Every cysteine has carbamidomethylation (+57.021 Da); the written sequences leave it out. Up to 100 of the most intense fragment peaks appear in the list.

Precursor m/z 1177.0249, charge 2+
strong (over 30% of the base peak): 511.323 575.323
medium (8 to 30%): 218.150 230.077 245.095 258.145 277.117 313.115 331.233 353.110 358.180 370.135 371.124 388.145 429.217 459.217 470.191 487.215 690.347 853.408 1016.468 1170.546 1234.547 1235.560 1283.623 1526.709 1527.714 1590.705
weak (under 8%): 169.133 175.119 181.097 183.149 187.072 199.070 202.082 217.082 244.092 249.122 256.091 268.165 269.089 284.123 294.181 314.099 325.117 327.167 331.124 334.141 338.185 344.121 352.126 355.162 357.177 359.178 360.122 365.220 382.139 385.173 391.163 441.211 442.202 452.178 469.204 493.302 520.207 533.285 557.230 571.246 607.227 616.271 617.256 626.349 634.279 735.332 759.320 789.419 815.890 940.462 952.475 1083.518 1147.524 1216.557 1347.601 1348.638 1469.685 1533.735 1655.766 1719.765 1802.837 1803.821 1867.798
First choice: NDTGVFEGGEISMYYDPM(ox)IAK
Estimated probability: 0.85
Could also be: NDTGVFEGGEISMYYDP(ox)MIAK (prob. 0.15)
The doubt is over which residue is modified.
Mods: oxidation on M18
Elemental formula: C103H153N23O36S2
Theoretical neutral mass: 2352.0290 Da
Precursor mass error: +2.7 ppm
Cleavages seen: 14 of 20
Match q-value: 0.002
Observed mass: 2352.035 Da
Assignments (first sequence): y2 218.150, y3 331.233, y5 575.323, y6 690.347, y7 853.408, y8 1016.468, y9 1147.524, y10 1234.547, y14 1590.705, y15 1719.765, b2 230.077, b3 331.124, b4 388.145, b5 487.215, b6 634.279, y5-64 511.323, y6-64 626.349, y8-64 952.475, y9-64 1083.518, y10-64 1170.546, y14-64 1526.709, y15-64 1655.766, y16-64 1802.837, b3-18 313.115, b3-17 314.099, b4-18 370.135, b4-17 371.124, b5-18 469.204, b5-17 470.191, b6-18 616.271, b6-17 617.256, a2 202.082, a5 459.217, int(EG) 187.072, int(DT-18) 199.070, int(DT) 217.082, int(EGG) 244.092, int(PM(ox)) 245.095, int(FE-28) 249.122, int(TGV) 258.145, int(FE) 277.117, int(FEG) 334.141, int(GGEI) 357.177, int(PM(ox)I) 358.180, int(DPM(ox)) 360.122, int(FEGG) 391.163, int(PM(ox)IA) 429.217, y10 13C 1235.560, y14-64 13C 1527.714

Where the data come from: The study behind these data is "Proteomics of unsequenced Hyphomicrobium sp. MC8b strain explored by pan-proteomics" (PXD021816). Sample organism: Hyphomicrobium sp. MC8b. The sample: strain: MC8b; material: cells; medium: mineral minimal medium; time: exponential phase; genome: PRJEB40967. Proteolytic enzyme: trypsin. Analysis was carried out on Q Exactive HF.